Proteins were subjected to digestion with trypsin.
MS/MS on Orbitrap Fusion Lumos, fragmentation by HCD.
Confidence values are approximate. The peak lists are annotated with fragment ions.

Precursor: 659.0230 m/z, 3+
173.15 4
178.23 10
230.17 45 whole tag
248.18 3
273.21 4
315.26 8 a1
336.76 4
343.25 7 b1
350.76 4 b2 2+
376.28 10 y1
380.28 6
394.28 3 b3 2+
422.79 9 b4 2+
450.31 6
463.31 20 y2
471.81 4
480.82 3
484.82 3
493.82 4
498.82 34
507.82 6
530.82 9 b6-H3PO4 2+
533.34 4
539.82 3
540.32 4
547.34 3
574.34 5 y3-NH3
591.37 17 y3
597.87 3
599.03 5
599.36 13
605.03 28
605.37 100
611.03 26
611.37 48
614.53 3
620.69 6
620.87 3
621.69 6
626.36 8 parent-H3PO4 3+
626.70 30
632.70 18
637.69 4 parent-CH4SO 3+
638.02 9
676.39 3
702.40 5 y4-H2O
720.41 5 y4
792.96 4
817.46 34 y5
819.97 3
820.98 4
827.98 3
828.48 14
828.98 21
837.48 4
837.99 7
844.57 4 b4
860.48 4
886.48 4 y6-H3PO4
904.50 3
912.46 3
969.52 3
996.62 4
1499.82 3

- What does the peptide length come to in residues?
  The peptide is 11 residues long.

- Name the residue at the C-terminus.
  Lysine (K).

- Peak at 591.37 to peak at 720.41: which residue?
  Observed difference: 129.04. Matching residue: glutamate (E). Residue mass: 129.04.

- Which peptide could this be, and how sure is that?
  [TMT6plex]-LK[TMT6plex]SGM[Oxidation]S[Phospho]PEQSK[TMT6plex]
Probability: 99%

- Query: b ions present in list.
  b1, b2, b3 and b4.

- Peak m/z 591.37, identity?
  Peak at m/z 591.37, assigned y3: the last 3 residues (QSK), charge 1+.